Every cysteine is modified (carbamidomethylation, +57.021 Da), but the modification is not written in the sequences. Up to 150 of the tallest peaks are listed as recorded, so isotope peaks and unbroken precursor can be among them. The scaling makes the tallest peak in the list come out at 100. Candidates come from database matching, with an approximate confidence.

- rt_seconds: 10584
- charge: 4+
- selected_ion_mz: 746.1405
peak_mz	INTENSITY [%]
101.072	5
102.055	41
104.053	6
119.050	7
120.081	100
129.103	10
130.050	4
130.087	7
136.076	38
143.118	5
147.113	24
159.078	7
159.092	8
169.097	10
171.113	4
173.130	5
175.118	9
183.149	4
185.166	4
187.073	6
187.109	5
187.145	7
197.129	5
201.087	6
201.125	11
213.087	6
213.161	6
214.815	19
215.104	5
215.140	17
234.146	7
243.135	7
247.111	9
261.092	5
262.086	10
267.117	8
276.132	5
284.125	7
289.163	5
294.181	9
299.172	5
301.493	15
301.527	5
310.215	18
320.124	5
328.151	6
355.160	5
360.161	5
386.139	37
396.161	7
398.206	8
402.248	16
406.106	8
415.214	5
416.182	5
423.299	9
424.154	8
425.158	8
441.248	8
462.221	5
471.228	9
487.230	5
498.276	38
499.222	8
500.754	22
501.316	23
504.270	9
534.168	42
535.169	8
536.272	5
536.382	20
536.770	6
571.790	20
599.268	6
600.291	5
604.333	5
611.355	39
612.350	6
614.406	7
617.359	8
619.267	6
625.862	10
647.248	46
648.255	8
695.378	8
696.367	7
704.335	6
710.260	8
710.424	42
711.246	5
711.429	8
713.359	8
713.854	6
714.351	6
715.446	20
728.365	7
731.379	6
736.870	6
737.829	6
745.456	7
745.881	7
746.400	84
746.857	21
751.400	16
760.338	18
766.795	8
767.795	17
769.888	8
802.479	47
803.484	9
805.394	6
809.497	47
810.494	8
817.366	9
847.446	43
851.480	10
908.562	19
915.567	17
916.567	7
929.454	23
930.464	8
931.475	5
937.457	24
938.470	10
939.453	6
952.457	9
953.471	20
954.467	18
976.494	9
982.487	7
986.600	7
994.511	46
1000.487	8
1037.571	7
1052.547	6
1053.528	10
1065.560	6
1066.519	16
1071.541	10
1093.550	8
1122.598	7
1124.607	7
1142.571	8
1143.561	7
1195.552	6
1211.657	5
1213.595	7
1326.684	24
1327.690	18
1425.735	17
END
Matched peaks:
102.055,imm. E
120.081,imm. F
129.103,y(1)-H2O
130.087,y(1)-NH3
147.113,y(1)
159.078,b(2)
294.181,y(2)
398.206,b(5)
441.248,y(3)
498.276,y(4)
600.291,b(7)
611.355,y(5)
695.378,b(8)-H2O
710.424,y(6)
711.429,y(6) isotope
809.497,y(7)
810.494,y(7) isotope
908.562,y(8)
929.454,b(10)
930.464,b(10) isotope
931.475,b(10) 2nd isotope
982.487,b(11)-H2O
994.511,parent+++
1000.487,b(11)
1053.528,b(12)-H2O
1071.541,b(12)
1142.571,b(13)
1211.657,y(11)
1213.595,b(14)
1326.684,y(12)
1327.690,y(12) isotope
1425.735,y(13)
Suggested sequence: TGPAATTLTDAAAAETLVDSSEVVVIGFFK - 99%
Elemental formula: C133H213N31O46
Theoretical neutral mass: 2980.5281 Da
Mass error: +1.6 ppm
Cleavages seen: 19 of 29
Neutral mass: 2980.533 Da
Order taken from the database: T1-G2, P3-A5, L8-D10, E15-L17, S20-E22

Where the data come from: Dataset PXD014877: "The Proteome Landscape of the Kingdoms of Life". Sample details: organism: Gallus gallus; fraction: high-pH fraction 7. Peptides were generated by digestion with trypsin. The mass spectrometer used was Q Exactive, with HCD as the fragmentation method.